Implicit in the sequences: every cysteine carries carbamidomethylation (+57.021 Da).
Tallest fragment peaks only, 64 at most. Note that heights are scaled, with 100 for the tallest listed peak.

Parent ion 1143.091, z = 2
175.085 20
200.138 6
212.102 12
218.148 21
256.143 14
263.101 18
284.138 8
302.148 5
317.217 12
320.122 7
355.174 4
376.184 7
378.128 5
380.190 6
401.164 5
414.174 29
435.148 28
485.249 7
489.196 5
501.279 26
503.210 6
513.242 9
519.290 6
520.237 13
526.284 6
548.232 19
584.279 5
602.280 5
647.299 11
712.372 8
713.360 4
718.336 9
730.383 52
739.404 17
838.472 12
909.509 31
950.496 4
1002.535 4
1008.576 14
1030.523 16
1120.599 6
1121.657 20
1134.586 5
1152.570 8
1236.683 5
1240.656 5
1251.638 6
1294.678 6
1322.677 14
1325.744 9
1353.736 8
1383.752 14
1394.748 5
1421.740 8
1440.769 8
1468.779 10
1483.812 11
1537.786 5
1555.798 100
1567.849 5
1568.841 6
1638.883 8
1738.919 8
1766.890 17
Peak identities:
218.148	y2
317.217	y3
519.290	y4
730.383	y6
1468.779	y13
1567.849	y14
1638.883	y15
320.122	b3
435.148	b4
548.232	b5
647.299	b6
718.336	b7
1030.523	b10
1240.656	b12
1353.736	b13
1440.769	b14
1555.798	b15
1766.890	b17
200.138	y2-H2O
501.279	y4-H2O
713.360	y6-NH3
712.372	b14-NH3²⁺
1537.786	b15-H2O
520.237	a5
1002.535	a10
1325.744	a13
1134.586	p-NH3²⁺
212.102	PN internal
263.101	DF internal
302.148	W(+15.99)V internal
376.184	FDL internal
378.128	DFD internal
414.174	PNW(+15.99) internal
513.242	PNW(+15.99)V internal
526.284	PLLSD internal
584.279	PNW(+15.99)VA internal
1568.841	y14 13C
Proposed peptides:
- GDFDLVAVGRPLLSDPNW(+15.99)VAK 90%
Bonds covered: 14 of 20
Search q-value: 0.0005
Stretches of unproven order: G1-F3, G9-R10, P11-L12, P16-N17, A20-K21

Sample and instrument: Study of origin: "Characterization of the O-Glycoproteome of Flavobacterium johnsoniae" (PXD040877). Source species: Flavobacterium johnsoniae UW101. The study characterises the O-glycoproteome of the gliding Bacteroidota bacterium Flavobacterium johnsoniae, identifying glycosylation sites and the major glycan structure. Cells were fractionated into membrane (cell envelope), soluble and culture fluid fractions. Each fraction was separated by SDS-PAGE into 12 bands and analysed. Sample details: strain: UW101; material: soluble fraction; extract: SDS-PAGE gel bands, trypsin digest. Proteolysis: trypsin. Analysis was carried out on Orbitrap Fusion Lumos.